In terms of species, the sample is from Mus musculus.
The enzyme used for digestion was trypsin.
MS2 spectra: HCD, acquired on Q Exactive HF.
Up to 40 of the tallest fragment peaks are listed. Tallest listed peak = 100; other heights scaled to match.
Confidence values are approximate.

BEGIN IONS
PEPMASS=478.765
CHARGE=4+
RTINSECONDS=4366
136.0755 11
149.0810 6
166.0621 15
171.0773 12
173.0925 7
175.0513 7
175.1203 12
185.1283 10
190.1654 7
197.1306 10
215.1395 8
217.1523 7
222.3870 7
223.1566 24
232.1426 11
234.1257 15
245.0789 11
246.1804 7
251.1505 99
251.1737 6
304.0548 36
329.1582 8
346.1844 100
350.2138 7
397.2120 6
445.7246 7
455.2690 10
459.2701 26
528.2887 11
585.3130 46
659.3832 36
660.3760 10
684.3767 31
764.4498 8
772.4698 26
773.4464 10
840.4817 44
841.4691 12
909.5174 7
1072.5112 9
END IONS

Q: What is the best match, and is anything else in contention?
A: IHPLENGEIHISLINGR
Reliability: confident

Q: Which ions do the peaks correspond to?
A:
175.1203 y1
223.1566 a2
232.1426 y2
251.1505 b2
329.1582 y3-NH3
346.1844 y3
445.7246 b8^2
455.2690 y8^2
459.2701 y4
659.3832 y6
772.4698 y7
909.5174 y8

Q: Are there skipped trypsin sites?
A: There are none.

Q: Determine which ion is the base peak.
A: That peak, m/z 346.1844, is y3: the last 3 residues (NGR), charge 1+.